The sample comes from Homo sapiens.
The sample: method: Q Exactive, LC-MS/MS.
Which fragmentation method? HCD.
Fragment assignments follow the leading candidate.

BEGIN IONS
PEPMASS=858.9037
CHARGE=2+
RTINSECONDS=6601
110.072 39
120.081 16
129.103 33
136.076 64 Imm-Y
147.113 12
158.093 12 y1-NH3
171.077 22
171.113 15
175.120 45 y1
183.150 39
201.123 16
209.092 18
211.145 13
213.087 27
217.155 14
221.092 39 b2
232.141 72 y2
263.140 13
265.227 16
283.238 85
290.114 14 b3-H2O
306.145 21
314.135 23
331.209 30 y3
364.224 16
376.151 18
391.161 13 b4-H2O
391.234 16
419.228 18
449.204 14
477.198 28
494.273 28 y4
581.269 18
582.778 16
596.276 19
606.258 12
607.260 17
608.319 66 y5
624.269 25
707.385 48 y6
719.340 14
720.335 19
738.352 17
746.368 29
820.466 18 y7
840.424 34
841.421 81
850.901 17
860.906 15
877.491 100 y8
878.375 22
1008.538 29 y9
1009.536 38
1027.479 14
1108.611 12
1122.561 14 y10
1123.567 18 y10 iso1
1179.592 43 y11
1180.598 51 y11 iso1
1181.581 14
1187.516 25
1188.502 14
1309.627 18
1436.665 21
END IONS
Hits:
* YGSTEGNMGLVNYVGR (confidence 0.99)
Elemental formula: C73H113N21O25S; Calculated monoisotopic mass: 1715.7937 Da; Error: -0.5 ppm; Bonds covered: 12 of 15; From protein: Long-chain fatty acid transport protein 5 (SLC27A5, Q9Y2P5); Residues: 432-447; Organism: Homo sapiens; Measured neutral mass: 1715.793 Da